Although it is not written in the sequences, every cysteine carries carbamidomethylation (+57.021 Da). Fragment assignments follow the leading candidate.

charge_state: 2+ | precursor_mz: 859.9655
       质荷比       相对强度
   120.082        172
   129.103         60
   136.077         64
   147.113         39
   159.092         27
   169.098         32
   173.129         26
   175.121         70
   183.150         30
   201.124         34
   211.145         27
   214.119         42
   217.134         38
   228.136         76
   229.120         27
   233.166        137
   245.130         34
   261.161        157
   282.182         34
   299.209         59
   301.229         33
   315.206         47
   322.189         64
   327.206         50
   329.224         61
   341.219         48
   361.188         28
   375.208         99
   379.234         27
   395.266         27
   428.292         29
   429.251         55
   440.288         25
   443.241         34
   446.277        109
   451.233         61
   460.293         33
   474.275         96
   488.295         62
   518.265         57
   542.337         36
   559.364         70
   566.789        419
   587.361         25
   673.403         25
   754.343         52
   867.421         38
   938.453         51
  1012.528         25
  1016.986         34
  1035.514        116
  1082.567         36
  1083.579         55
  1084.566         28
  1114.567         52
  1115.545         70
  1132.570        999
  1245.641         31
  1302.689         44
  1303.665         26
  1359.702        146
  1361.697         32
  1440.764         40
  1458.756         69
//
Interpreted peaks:
y1 +R	175.121
y2 +F	322.189
y3 +E	451.233
y6 +TSD	754.343
y7 +L	867.421
y8 +A	938.453
y9 +P	1035.514
y9 2+	518.265
y10 +P	1132.570
y10 2+	566.789
y11 +L	1245.641
y12 +G	1302.689
y13 +G	1359.702
y14 +V	1458.756
b2 +IF	261.161
b5 +VGG	474.275
b6 +L	587.361
y10-H2O	1114.567
y10-NH3	1115.545
y14-H2O	1440.764
a2	233.166
a5	446.277
a6	559.364
int(PA)	169.098
int(LP-CO)	183.150
int(LP)	211.145
int(VGG)	214.119
int(GGL)	228.136
int(PAL)	282.182
int(VGGL)	327.206
int(FVGG)	361.188
int(LPPA)	379.234
immonium F	120.082
Proposed peptides: {"IFVGGLPPALTSDEFR": "99%"}
Molecular formula: C80H123N19O23
Precursor mass error: +7.3 ppm
Intensity explained: 73%
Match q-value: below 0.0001
Observed mass: 1717.916 Da
Residues whose order the peaks leave open: I1-F2, T11-D13

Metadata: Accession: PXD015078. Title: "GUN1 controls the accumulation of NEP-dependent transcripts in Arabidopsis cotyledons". Biological source: Arabidopsis thaliana. Conditions of this sample: strain: Col-0; genotype: wild type; material: seedlings (cotyledons); treatment: lincomycin; time: 6 days after sowing; extract: soluble protein fraction. The sample was digested using trypsin. The spectra were recorded on Q Exactive.